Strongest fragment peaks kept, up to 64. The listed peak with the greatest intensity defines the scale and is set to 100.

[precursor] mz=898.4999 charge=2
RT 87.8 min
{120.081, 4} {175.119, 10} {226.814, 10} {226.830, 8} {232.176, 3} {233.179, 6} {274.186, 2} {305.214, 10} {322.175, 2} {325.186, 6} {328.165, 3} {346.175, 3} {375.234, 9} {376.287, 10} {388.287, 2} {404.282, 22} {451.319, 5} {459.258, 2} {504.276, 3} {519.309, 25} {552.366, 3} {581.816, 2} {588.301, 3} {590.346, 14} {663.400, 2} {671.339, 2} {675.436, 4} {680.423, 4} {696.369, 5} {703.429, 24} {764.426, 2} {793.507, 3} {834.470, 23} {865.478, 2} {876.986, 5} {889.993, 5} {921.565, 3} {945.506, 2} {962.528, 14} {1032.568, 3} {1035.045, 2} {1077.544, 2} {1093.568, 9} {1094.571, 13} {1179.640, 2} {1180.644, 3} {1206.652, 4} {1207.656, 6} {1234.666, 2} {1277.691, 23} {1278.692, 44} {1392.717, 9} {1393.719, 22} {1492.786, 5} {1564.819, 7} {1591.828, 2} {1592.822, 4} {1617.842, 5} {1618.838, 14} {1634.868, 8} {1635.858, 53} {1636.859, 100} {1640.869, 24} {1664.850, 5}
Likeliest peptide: (tmtpro)-VDAIMPTFIETVR (confident, 99%)
Modified residues: a TMTpro tag on the N-terminus
Monoisotopic mass: 1794.9874 Da
Explained intensity: 39%
Neutral mass: 1794.985 Da
Order taken from the database: none
Ion assignments:
519.309	b2
703.429	b4
1277.691	y11
834.470	b5
404.282	b1
590.346	b3
962.528	y8
376.287	a1
175.119	y1
305.214	cleaved tag
375.234	y3
1392.717	y12
1093.568	y9
889.993	parent-NH3 2+
120.081	imm(F)
675.436	a4
1206.652	y10
328.165	int(PTF-H2O)
504.276	y4
588.301	int(PTFIE)
1032.568	b7
346.175	int(PTF)
274.186	y2
945.506	y8-NH3
764.426	y6
1179.640	b8
865.478	y7
459.258	int(PTFI)

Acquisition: Protein digestion was performed with trypsin. MS instrument: Orbitrap Fusion Lumos.